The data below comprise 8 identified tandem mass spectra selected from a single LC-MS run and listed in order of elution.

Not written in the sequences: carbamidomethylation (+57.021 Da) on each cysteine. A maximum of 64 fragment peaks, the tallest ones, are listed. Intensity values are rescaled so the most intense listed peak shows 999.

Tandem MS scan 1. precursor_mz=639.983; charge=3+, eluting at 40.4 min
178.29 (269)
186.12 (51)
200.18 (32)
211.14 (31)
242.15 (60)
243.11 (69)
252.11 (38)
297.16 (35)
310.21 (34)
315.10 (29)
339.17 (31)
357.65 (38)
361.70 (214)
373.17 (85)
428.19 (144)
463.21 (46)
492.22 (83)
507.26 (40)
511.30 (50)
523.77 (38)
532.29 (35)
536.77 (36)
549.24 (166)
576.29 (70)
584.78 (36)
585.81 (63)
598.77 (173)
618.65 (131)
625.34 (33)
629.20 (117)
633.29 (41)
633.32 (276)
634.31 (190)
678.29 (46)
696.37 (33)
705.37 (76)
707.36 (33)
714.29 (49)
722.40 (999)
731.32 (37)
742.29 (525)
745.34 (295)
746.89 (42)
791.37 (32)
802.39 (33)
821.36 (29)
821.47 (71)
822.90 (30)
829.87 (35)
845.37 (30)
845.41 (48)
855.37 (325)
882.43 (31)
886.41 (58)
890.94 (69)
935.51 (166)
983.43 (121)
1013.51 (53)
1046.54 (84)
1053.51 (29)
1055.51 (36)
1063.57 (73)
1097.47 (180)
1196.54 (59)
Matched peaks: 242.15 internal LQ; 243.11 internal QN; 252.11 b2; 315.10 b5²⁺; 361.70 y6²⁺; 428.19 b7²⁺; 463.21 internal PNHN; 492.22 b8²⁺; 511.30 y4; 523.77 y9-NH3²⁺; 532.29 y9²⁺; 549.24 b9²⁺; 576.29 internal PNHNI; 598.77 b10²⁺; 618.65 parent-CH4SO³⁺; 625.34 y5; 629.20 b5; 634.31 parent-NH3³⁺; 678.29 b6-CH4SO; 705.37 y6-NH3; 714.29 a6; 722.40 y6; 742.29 b6; 791.37 b7-CH4SO; 821.36 b14-NH3²⁺; 821.47 y7; 829.87 b14²⁺; 855.37 b7; 882.43 y15-NH3²⁺; 886.41 b15²⁺; 890.94 y15²⁺; 935.51 y8; 983.43 b8; 1046.54 y9-NH3; 1063.57 y9; 1097.47 b9; 1196.54 b10
Match: HNM[+15.9949]DDILQNVPNHNIK
P(correct): 0.99
Modified residues: oxidation on M3
Calculated mass: 1916.9163 Da
Source protein: NAD-dependent malic enzyme (maeA, Q8XAS9)
Organism: Escherichia coli

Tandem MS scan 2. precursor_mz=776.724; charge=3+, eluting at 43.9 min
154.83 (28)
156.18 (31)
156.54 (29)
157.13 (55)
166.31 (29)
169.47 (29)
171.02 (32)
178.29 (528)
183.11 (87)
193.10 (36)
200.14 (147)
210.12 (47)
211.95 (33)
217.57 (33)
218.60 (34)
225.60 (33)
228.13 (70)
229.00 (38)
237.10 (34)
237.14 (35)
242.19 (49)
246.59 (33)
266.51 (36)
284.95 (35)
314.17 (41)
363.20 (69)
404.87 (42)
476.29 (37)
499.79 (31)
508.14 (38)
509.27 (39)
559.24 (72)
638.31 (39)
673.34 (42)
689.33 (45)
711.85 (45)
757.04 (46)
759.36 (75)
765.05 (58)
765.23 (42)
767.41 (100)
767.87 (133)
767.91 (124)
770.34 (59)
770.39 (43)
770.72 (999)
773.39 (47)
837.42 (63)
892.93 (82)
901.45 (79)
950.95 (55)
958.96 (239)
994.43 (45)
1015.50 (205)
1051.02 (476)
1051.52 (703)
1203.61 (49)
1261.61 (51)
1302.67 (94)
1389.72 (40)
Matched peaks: 200.14 a2; 210.12 b2-H2O; 228.13 b2; 509.27 b5-H2O; 559.24 y4; 638.31 b6-NH3; 759.36 y6; 770.72 parent-H2O³⁺; 773.39 y12²⁺; 837.42 y13²⁺; 892.93 y14-NH3²⁺; 901.45 y14²⁺; 958.96 y15²⁺; 1015.50 y16²⁺; 1051.02 y17²⁺; 1051.52 y17²⁺ M+1; 1261.61 y10; 1389.72 b12-NH3
Match: QVALDQQQRPIEYSISHCR
P(correct): 0.99
Modified residues: only the fixed ones
Calculated mass: 2327.1441 Da
Source protein: HTH-type transcriptional regulator GgaR (ggaR, P0ACM7)
Organism: Escherichia coli

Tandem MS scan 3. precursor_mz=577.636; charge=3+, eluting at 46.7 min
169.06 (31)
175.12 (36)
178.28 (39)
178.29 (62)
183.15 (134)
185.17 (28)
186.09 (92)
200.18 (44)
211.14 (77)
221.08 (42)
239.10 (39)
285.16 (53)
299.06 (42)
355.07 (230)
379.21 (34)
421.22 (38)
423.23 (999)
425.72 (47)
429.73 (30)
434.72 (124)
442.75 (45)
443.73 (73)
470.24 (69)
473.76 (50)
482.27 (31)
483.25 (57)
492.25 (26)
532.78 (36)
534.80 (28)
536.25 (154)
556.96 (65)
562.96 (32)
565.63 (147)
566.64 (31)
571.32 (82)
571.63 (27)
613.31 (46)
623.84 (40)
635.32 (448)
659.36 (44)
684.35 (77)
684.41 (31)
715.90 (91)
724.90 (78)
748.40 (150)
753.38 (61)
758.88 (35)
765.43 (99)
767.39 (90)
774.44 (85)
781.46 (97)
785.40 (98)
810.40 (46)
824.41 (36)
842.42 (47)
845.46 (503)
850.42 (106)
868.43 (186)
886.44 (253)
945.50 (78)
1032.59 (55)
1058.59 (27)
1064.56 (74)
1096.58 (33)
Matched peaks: 175.12 y1; 183.15 internal PI-CO; 211.14 internal PI; 379.21 b3; 421.22 y3; 423.23 y7²⁺; 434.72 b8-H2O²⁺; 443.73 b8²⁺; 473.76 y8²⁺; 483.25 b9-H2O²⁺; 492.25 b9²⁺; 536.25 y4; 571.32 y5-CH4SO; 571.63 parent-H2O³⁺; 613.31 b5; 635.32 y5; 684.35 b6; 684.41 y6-CH4SO; 748.40 y6; 767.39 b7-H2O; 781.46 y7-CH4SO; 785.40 b7; 845.46 y7; 868.43 b8-H2O; 886.44 b8; 1096.58 b10
Match: LQHYAATTPIVDM[+15.9949]VR
P(correct): 0.99
Modified residues: oxidation on M13
Calculated mass: 1729.8821 Da
Source protein: Sulfite reductase [NADPH] flavoprotein alpha-component (cysJ, Q8X7U1)
Organism: Escherichia coli

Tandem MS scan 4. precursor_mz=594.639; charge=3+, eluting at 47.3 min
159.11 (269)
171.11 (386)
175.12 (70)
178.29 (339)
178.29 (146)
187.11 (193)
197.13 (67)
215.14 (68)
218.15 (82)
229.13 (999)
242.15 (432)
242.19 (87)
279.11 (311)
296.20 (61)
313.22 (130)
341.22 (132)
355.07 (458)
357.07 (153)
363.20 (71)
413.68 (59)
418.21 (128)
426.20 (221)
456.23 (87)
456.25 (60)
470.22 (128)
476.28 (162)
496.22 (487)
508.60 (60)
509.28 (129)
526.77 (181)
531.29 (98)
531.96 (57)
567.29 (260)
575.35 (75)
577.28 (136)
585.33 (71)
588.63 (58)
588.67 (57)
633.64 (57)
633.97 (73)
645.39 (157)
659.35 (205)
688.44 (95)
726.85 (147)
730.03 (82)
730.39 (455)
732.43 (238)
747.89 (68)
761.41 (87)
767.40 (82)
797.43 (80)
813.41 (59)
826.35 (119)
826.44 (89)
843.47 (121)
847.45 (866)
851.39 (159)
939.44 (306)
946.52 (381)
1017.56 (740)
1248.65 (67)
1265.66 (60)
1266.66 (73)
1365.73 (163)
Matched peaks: 175.12 y1; 413.68 b7²⁺; 418.21 y3; 470.22 b8²⁺; 526.77 b9²⁺; 531.29 y4; 588.63 parent-H2O³⁺; 659.35 y5; 730.39 y6; 761.41 y13²⁺; 826.35 b7; 826.44 y7-NH3; 843.47 y7; 939.44 b8
Match: MEQAHTQLIAQLNER
P(correct): 0.99
Modified residues: none
Calculated mass: 1780.8890 Da
Source protein: HTH-type transcriptional regulator GgaR (ggaR, P0ACM7)
Organism: Escherichia coli

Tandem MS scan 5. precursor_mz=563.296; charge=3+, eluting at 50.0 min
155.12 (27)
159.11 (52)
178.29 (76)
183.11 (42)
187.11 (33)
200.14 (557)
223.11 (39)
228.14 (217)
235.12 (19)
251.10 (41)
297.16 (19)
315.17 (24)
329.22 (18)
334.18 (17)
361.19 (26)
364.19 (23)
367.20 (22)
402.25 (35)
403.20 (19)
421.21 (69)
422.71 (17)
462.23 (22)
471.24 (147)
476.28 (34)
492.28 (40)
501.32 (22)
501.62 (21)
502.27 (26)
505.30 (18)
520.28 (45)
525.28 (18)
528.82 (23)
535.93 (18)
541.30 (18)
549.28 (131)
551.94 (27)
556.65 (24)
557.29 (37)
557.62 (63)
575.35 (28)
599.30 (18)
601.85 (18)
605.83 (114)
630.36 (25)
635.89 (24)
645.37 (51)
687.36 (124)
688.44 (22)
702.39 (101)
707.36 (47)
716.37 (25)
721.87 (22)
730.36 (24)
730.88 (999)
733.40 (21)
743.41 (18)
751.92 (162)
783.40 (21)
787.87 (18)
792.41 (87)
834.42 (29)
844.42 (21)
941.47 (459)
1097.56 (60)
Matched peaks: 187.11 y2-NH3; 200.14 a2; 223.11 internal SY-CO; 228.14 b2; 235.12 internal PH; 251.10 internal SY; 297.16 b3-H2O; 315.17 b3; 334.18 internal YLG; 364.19 internal ISY; 421.21 internal SYLG; 422.71 y8²⁺; 462.23 y9-H2O²⁺; 471.24 y9²⁺; 505.30 y5; 525.28 y15³⁺; 549.28 y11²⁺; 557.29 parent-H2O³⁺; 557.62 parent-NH3³⁺; 605.83 y12²⁺; 687.36 y13²⁺; 707.36 y7; 721.87 y14-H2O²⁺; 730.88 y14²⁺; 844.42 y8; 941.47 y9; 1097.56 y11
Match: NISYLGVPHSDVTTGK
P(correct): 0.99
Modified residues: none
Calculated mass: 1686.8577 Da
Source protein: HTH-type transcriptional regulator TreR (treR, P36673)
Organism: Escherichia coli

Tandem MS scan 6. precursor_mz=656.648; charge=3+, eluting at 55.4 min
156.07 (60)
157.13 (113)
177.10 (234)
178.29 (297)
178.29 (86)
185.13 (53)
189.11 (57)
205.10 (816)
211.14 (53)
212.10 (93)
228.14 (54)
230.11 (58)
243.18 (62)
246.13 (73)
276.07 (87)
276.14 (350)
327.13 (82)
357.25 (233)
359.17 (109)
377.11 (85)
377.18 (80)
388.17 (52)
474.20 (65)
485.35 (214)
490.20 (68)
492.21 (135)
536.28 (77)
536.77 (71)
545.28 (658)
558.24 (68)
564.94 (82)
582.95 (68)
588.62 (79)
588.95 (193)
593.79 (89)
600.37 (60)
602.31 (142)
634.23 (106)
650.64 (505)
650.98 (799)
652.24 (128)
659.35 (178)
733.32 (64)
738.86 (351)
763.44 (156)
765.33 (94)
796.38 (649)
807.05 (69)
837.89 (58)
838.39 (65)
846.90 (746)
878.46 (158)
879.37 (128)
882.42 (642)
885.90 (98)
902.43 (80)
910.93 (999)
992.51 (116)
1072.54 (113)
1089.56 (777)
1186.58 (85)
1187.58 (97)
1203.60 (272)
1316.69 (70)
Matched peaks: 177.10 a2; 205.10 b2; 211.14 internal PI; 212.10 internal NP; 228.14 internal IN; 230.11 internal GAT; 243.18 y4²⁺; 276.07 internal DC; 276.14 b3; 327.13 internal PND; 357.25 y3; 359.17 b4-H2O; 377.11 internal TDC; 377.18 b4; 388.17 internal CIN; 474.20 b5-H2O; 485.35 y4; 490.20 internal TDCI; 492.21 b5; 536.28 y9-H2O²⁺; 536.77 y9-NH3²⁺; 545.28 y9²⁺; 564.94 y14³⁺; 588.62 y15³⁺; 593.79 y10-NH3²⁺; 600.37 y5; 602.31 y10²⁺; 634.23 b6-H2O; 650.64 parent-H2O³⁺; 650.98 parent-NH3³⁺; 652.24 b6; 733.32 internal PNDYDK; 738.86 y12²⁺; 763.44 y6; 765.33 b7; 796.38 y13²⁺; 837.89 y14-H2O²⁺; 838.39 y14-NH3²⁺; 846.90 y14²⁺; 878.46 y7; 879.37 b8; 882.42 y15²⁺; 902.43 y16-NH3²⁺; 910.93 y16²⁺; 992.51 y8; 1072.54 y9-NH3; 1089.56 y9; 1186.58 y10-NH3; 1187.58 y10-NH3 M+1; 1203.60 y10; 1316.69 y11
Match: FGATDCINPNDYDKPIK
P(correct): 0.99
Modified residues: only the fixed ones
Calculated mass: 1966.9095 Da
Source protein: S-(hydroxymethyl)glutathione dehydrogenase (frmA, Q8X5J4)
Organism: Escherichia coli

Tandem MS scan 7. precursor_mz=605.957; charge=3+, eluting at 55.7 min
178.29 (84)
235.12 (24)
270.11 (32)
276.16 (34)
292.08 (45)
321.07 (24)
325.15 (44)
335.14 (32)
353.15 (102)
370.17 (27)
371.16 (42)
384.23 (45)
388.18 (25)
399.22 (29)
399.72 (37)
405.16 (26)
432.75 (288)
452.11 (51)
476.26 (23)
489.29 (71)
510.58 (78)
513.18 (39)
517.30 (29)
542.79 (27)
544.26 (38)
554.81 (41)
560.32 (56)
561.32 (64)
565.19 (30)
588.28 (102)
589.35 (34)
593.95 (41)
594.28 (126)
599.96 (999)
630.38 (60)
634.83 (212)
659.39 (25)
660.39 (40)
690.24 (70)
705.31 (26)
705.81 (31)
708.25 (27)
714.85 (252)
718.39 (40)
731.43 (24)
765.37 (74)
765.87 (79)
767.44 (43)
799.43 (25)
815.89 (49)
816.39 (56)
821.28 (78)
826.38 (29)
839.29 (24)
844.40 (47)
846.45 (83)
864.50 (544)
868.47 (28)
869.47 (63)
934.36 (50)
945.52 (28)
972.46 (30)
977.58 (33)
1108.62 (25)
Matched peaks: 235.12 internal PH; 270.11 b3-NH3; 276.16 y2; 292.08 internal CM; 321.07 internal CC; 370.17 b4-H2O; 371.16 b4-NH3; 384.23 y6²⁺; 388.18 b4; 405.16 internal CMI; 432.75 y7²⁺; 452.11 internal CCM; 476.26 internal PHLQ; 489.29 y8²⁺; 510.58 y12³⁺; 517.30 y4; 544.26 y13³⁺; 554.81 y9²⁺; 565.19 internal CCMI; 589.35 internal PHLQI; 599.96 parent-H2O³⁺; 630.38 y5; 634.83 y10²⁺; 690.24 b6-H2O; 705.31 b12-H2O²⁺; 705.81 b12-H2O²⁺ M+1; 708.25 b6; 714.85 y11²⁺; 718.39 internal PHLQIE; 765.37 y12²⁺; 765.87 y12²⁺ M+1; 767.44 y6; 815.89 y13²⁺; 816.39 y13²⁺ M+1; 821.28 b7-H2O; 826.38 b14-H2O²⁺; 839.29 b7; 844.40 y14²⁺; 864.50 y7; 934.36 b8-H2O; 977.58 y8; 1108.62 y9
Match: QGTTCCMIPHLQIEK
P(correct): 0.99
Modified residues: only the fixed ones
Calculated mass: 1814.8477 Da
Source protein: HTH-type transcriptional regulator ArgP (argP, P0A8S3)
Organism: Escherichia coli

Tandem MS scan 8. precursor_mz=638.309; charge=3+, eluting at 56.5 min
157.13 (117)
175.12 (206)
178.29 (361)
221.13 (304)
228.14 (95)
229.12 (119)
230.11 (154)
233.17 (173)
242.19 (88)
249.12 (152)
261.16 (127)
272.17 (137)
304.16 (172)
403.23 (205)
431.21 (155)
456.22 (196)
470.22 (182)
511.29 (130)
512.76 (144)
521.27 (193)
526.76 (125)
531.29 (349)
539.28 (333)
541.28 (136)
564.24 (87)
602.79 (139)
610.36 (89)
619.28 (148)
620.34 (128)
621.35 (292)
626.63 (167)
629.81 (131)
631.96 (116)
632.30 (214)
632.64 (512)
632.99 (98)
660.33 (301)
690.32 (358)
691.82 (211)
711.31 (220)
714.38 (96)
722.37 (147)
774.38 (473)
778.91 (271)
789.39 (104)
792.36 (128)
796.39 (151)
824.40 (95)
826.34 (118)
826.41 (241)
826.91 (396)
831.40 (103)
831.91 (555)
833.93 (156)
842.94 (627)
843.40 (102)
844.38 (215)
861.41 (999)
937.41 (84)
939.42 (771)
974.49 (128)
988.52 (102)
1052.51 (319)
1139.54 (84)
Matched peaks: 175.12 y1; 228.14 internal QV; 229.12 b2; 233.17 internal FL-CO; 261.16 internal FL; 304.16 y2; 403.23 y3; 431.21 y7²⁺; 470.22 b8²⁺; 526.76 b9²⁺; 531.29 y4; 564.24 internal PHAEE; 632.30 parent-H2O³⁺; 632.64 parent-NH3³⁺; 660.33 y5; 691.82 b12²⁺; 711.31 internal PHAEEF; 774.38 y6; 792.36 b7; 843.40 y7-H2O; 844.38 y7-NH3; 861.41 y7; 939.42 b8; 974.49 y8; 1052.51 b9; 1139.54 b10
Match: IDPHAEEFLSNEQVER
P(correct): 0.99
Modified residues: none
Calculated mass: 1911.8963 Da
Source protein: Diguanylate cyclase DosC (dosC, P0AA90)
Organism: Escherichia coli

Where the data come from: Taxon: Escherichia coli. The study examines how the 30S ribosomal subunit is recruited to mRNAs by ribosomal protein bS1 and RNA polymerase, combining cryo-EM, single-molecule fluorescence and whole-cell cross-linking mass spectrometry. These runs are peptide size-exclusion fractions of one cross-linked E. coli sample enriched by RNA polymerase (RpoB) pull-down, each injected once or twice. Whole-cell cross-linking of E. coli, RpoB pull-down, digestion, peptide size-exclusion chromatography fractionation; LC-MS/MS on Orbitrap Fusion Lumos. Sample details: fraction: peptide SEC fraction 10. Enzyme: trypsin. Instrument used: Orbitrap Fusion Lumos. Fragmentation used: HCD.